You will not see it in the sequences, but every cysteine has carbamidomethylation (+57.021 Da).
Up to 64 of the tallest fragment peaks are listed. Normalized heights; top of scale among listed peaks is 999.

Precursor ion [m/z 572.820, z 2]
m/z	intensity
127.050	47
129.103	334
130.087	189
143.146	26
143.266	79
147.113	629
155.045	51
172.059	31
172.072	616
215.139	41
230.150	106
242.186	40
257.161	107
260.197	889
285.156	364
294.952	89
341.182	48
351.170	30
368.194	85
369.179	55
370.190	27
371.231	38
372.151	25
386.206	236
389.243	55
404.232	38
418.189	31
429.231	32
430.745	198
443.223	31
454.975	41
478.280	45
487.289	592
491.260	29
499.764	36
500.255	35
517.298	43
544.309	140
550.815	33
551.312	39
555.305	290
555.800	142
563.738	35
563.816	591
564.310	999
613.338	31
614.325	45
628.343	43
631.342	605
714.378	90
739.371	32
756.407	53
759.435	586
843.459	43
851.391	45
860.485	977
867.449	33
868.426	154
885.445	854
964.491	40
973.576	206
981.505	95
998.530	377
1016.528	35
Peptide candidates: {"GNLTKNQEIK": "firm"}
Backbone bonds with an ion: 9 of 9 | From protein: Musculoskeletal embryonic nuclear protein 1 (MUSTN1, Q8IVN3) | Residues: 28-37 | Taxon: Homo sapiens | Neutral mass: 1143.625 Da | Order not shown by the fragments: none
Assigned peaks: 147.113 [y1] | 260.197 [y2] | 389.243 [y3] | 517.298 [y4] | 631.342 [y5] | 759.435 [y6] | 860.485 [y7] | 430.745 [y7^2] | 973.576 [y8] | 487.289 [y8^2] | 544.309 [y9^2] | 172.072 [b2] | 285.156 [b3] | 386.206 [b4] | 628.343 [b6] | 756.407 [b7] | 885.445 [b8] | 443.223 [b8^2] | 998.530 [b9] | 499.764 [b9^2] | 129.103 [y1-H2O] | 130.087 [y1-NH3] | 242.186 [y2-H2O] | 371.231 [y3-H2O] | 613.338 [y5-H2O] | 843.459 [y7-NH3] | 478.280 [y8-H2O^2] | 155.045 [b2-NH3] | 368.194 [b4-H2O] | 369.179 [b4-NH3] | 739.371 [b7-NH3] | 370.190 [b7-NH3^2] | 868.426 [b8-NH3] | 981.505 [b9-NH3] | 491.260 [b9-NH3^2] | 257.161 [a3] | 563.816 [parent-H2O^2] | 564.310 [parent-NH3^2] | 215.139 [internal-LT] | 230.150 [internal-TK] | 372.151 [internal-NQE]

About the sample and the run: This one is from Homo sapiens. The proteins were cleaved with trypsin. Fragmentation by HCD.